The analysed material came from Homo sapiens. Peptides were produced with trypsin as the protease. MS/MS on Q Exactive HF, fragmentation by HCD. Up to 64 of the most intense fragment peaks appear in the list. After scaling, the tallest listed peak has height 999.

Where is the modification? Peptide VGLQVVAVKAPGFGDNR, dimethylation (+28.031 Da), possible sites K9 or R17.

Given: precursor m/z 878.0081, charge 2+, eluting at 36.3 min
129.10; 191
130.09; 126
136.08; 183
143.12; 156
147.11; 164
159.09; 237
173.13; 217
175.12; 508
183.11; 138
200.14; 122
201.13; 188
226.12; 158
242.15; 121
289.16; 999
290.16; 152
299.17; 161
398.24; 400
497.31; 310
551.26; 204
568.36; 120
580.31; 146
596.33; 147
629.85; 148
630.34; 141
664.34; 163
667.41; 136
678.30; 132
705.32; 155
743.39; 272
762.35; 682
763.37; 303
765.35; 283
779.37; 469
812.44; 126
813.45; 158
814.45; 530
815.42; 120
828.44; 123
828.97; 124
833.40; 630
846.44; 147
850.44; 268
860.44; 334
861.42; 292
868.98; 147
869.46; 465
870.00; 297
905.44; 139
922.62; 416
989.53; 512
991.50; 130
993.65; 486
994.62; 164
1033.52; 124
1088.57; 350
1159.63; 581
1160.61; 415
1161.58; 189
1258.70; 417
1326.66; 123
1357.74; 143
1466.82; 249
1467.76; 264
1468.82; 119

y2 at 289.16, y7 at 762.35 and y8 at 833.40 can be matched with the modification on K9, but not with it on R17. The modification lies on K9, hence VGLQVVAVK[Dimethyl]APGFGDNR.

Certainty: probable, 90%
What each peak is: 129.10 (a2), 175.12 (y1), 226.12 (APG internal), 242.15 (LQ internal), 289.16 (y2), 299.17 (GLQ internal), 398.24 (b4), 497.31 (b5), 580.31 (y11++), 629.85 (y12++), 667.41 (b7), 762.35 (y7), 833.40 (y8), 868.98 (prec-H2O++), 922.62 (b9), 989.53 (y9), 993.65 (b10), 1088.57 (y10), 1159.63 (y11), 1258.70 (y12), 1357.74 (y13), 1466.82 (b15)